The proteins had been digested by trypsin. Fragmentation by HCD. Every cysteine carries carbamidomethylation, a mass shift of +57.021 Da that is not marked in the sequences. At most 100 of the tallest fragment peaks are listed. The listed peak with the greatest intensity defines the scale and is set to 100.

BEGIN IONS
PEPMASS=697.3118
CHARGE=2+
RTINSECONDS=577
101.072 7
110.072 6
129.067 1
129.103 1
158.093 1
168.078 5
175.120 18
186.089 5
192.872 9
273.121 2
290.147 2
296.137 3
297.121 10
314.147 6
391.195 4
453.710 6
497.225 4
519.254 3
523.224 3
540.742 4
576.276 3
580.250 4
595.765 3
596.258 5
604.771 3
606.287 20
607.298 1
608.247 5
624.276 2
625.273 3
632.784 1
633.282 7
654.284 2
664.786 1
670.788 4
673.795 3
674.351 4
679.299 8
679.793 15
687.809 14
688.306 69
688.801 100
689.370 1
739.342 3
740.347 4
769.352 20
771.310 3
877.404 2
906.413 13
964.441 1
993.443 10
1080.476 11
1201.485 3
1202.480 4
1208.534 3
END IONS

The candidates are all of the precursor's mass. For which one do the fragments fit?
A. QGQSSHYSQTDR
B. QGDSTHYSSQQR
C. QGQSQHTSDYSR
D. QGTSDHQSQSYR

The peptide is QGQSSHYSQTDR (A). The b and y ion matches total 18 for A, 5 for B, 10 for C and 5 for D.

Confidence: firm, 99%
Ion assignments:
- a1, 101.072
- H immonium, 110.072
- a2, 158.093
- b2-H2O, 168.078
- y1, 175.120
- b2, 186.089
- y2-NH3, 273.121
- y2, 290.147
- b3-H2O, 296.137
- b3-NH3, 297.121
- b3, 314.147
- y3, 391.195
- y7²⁺, 453.710
- y8²⁺, 497.225
- y4, 519.254
- y9²⁺, 540.742
- y10-H2O²⁺, 595.765
- y10-NH3²⁺, 596.258
- y10²⁺, 604.771
- y5, 606.287
- b6-NH3, 608.247
- y11-H2O²⁺, 624.276
- b6, 625.273
- y11²⁺, 633.282
- p-H2O²⁺, 688.306
- p-NH3²⁺, 688.801
- y6, 769.352
- b7-NH3, 771.310
- y7, 906.413
- y8, 993.443
- y9, 1080.476
- b11-H2O, 1201.485
- b11-NH3, 1202.480
- y10, 1208.534